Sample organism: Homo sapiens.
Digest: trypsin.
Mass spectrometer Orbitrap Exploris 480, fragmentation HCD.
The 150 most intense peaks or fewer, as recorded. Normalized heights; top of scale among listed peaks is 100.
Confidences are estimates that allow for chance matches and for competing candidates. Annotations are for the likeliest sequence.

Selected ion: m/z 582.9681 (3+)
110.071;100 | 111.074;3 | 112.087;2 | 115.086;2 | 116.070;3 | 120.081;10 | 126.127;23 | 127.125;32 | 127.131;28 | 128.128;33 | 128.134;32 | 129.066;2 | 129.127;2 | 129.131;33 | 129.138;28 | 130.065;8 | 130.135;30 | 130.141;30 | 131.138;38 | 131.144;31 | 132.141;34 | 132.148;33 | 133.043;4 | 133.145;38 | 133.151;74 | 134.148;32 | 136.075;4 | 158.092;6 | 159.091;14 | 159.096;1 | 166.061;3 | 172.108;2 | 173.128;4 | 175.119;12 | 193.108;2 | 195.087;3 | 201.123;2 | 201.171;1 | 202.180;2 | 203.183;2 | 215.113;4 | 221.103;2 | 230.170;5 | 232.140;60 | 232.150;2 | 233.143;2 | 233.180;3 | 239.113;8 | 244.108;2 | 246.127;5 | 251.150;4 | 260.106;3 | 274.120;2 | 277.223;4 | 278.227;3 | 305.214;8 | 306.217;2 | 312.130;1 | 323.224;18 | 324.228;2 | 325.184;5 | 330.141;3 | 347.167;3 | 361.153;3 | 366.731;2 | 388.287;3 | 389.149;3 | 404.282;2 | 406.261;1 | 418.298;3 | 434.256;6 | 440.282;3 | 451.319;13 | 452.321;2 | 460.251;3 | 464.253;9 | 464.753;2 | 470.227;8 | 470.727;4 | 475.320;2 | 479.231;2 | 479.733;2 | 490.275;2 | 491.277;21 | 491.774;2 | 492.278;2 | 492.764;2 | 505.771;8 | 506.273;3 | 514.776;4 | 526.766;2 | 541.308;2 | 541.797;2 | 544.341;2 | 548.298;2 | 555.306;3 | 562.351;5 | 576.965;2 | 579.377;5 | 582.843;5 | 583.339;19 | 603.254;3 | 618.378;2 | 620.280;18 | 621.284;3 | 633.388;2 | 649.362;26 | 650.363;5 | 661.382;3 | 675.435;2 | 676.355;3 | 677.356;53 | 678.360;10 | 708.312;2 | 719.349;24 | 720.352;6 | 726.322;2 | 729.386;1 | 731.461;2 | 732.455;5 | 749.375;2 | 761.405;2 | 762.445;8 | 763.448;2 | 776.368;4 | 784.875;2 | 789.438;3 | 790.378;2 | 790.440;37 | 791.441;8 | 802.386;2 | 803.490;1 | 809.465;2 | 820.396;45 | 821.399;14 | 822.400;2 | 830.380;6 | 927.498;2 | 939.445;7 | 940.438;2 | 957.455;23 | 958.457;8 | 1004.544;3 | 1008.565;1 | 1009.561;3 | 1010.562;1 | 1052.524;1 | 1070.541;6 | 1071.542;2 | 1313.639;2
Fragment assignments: 175.119 (y1 +R) | 232.140 (y2 +G) | 347.167 (y3 +N[Deamidated]) | 460.251 (y4 +I) | 620.280 (y5 +C[Carbamidomethyl]) | 719.349 (y6 +V) | 820.396 (y7 +T) | 957.455 (y8 +H) | 479.231 (y8^2) | 1070.541 (y9 +I) | 1313.639 (y11 +GW) | 434.256 (b1 +[TMTpro]-E) | 491.277 (b2 +G) | 677.356 (b3 +W) | 790.440 (b4 +I) | 927.498 (b5 +H) | 464.253 (b5^2) | 514.776 (b6^2 +T) | 158.092 (y1-17) | 215.113 (y2-17) | 330.141 (y3-17) | 603.254 (y5-17) | 802.386 (y7-18) | 939.445 (y8-18) | 470.227 (y8-18^2) | 1052.524 (y9-18) | 526.766 (y9-18^2) | 505.771 (b6-18^2) | 555.306 (b7-18^2) | 749.375 (b10-18^2) | 406.261 (a1) | 649.362 (a3) | 762.445 (a4) | 576.965 (prec-18^3) | 173.128 (internal TV-28) | 201.123 (internal TV) | 221.103 (internal HT-18) | 239.113 (internal HT) | 244.108 (internal GW) | 246.127 (internal C[Carbamidomethyl]I-28) | 251.150 (internal IH) | 260.106 (internal VC[Carbamidomethyl]) | 274.120 (internal C[Carbamidomethyl]I) | 361.153 (internal TVC[Carbamidomethyl]) | 389.149 (internal C[Carbamidomethyl]IN[Deamidated]) | 110.071 (Imm-H) | 112.087 (Imm-R-17) | 133.043 (Imm-C(cam)) | 159.091 (Imm-W) | 305.214 (intact tag) | 126.127 (reporter ion) | 127.125 (reporter ion) | 127.131 (reporter ion) | 128.128 (reporter ion) | 128.134 (reporter ion) | 129.127 (reporter ion) | 129.131 (reporter ion) | 129.138 (reporter ion) | 130.135 (reporter ion) | 130.141 (reporter ion) | 131.138 (reporter ion) | 131.144 (reporter ion) | 132.141 (reporter ion) | 132.148 (reporter ion) | 133.145 (reporter ion) | 133.151 (reporter ion) | 134.148 (reporter ion) | 111.074 (Imm-H+i) | 159.096 (y1-17+i) | 233.143 (y2+i) | 306.217 (intact tag+i) | 464.753 (b5^2+i) | 470.727 (y8-18^2+i) | 479.733 (y8^2+i) | 492.278 (b2+i) | 506.273 (b6-18^2+i) | 621.284 (y5+i) | 650.363 (a3+i) | 678.360 (b3+i) | 720.352 (y6+i) | 763.448 (a4+i) | 791.441 (b4+i) | 821.399 (y7+i) | 822.400 (y7+2i) | 958.457 (y8+i) | 1071.542 (y9+i)
Sequences that fit:
1) [TMTpro]-EGWIHTVC[Carbamidomethyl]IN[Deamidated]GR (confidence 99%)
Share of listed intensity explained: 85%
Bonds covered: 11 of 11
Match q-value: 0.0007
Source protein: Complement factor H (CFH, P08603)
Location: 785-796
Neutral mass: 1745.882 Da